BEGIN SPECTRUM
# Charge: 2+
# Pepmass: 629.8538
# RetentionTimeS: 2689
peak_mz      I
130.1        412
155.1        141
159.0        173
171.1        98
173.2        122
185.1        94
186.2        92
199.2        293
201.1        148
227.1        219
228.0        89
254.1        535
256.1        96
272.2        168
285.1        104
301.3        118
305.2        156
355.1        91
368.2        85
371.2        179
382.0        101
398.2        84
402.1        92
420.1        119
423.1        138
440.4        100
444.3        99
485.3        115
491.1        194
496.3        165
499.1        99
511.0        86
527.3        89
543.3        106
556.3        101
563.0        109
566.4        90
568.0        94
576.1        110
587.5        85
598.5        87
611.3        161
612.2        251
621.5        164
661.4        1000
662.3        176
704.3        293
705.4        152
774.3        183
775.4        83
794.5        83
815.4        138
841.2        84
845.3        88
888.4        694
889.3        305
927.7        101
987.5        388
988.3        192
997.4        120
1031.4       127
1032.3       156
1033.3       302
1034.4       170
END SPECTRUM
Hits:
1. ASIVNIGIADTGK [99%]
Modifications: none
Monoisotopic mass: 1257.6929 Da
Explained intensity: 47%
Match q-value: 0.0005
Order not shown by the fragments: A1-S2, G7-I8, T11-K13
Identified fragments:
661.4  y7
888.4  y9
254.1  b3-H2O
130.1  y1-NH3
987.5  y10
889.3  y9+i
491.1  y5
988.3  y10+i
774.3  y8
371.2  b4
662.3  y7+i
159.0  b2
272.2  b3
305.2  y3
420.1  y4
485.3  b5
598.5  b6
775.4  y8+i

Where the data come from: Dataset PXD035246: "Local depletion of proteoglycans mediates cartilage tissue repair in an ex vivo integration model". Origin (species): Sus scrofa domesticus. Porcine articular cartilage explants were injured (cut) or left uninjured and cultured to study how damaged cartilage surfaces integrate. Newly synthesized proteins were labelled by pulsed SILAC (heavy arginine and lysine for 7 days after a light pre-culture) and the integration tissue was analysed by proteomics. The sample: material: articular cartilage explant; medium: SILAC DMEM with 10% dialyzed FBS, heavy arginine and lysine. The protease used was trypsin. The instrument was Orbitrap Fusion Lumos, and the fragmentation method was HCD. Fragments were measured at unit resolution, so match them within 0.5 m/z.